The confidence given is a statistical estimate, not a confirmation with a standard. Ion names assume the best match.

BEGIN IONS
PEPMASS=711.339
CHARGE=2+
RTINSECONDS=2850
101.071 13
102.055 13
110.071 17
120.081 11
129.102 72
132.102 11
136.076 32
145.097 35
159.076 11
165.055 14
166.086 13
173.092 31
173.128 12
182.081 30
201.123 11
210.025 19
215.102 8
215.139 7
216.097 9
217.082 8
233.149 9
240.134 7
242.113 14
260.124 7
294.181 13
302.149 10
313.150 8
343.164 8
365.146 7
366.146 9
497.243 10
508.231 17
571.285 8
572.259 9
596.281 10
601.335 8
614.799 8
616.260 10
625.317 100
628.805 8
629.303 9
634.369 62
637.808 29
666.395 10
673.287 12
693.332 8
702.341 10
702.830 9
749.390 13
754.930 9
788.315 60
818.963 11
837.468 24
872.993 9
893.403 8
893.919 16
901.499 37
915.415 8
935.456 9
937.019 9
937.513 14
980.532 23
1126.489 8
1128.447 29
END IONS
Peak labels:
mz,ion
166.086,y1 +F
634.369,y5
749.390,y6 +D
935.456,y8 +AD
625.317,y11^2 +SAR
673.287,b7
788.315,b8 +D
508.231,b10^2 +AR
572.259,b11^2 +Q
628.805,b12^2 +L
1126.489,b11-17
702.341,precursor-18^2
702.830,precursor-17^2
101.071,Q immonium
120.081,F immonium
629.303,b12^2 iso1
Top hit: GDSARADDARQLF - firm, 99%
Mods: none; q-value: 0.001; Precursor neutral mass: 1420.663 Da; Order taken from the database: G1-D2, S3-R5, A6-D7, A9-R10

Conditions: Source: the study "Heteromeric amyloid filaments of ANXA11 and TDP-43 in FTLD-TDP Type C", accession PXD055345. The sample was taken from Homo sapiens. The proteins had been digested by chymotrypsin. Tandem mass spectra were obtained on Q Exactive Plus by means of HCD fragmentation.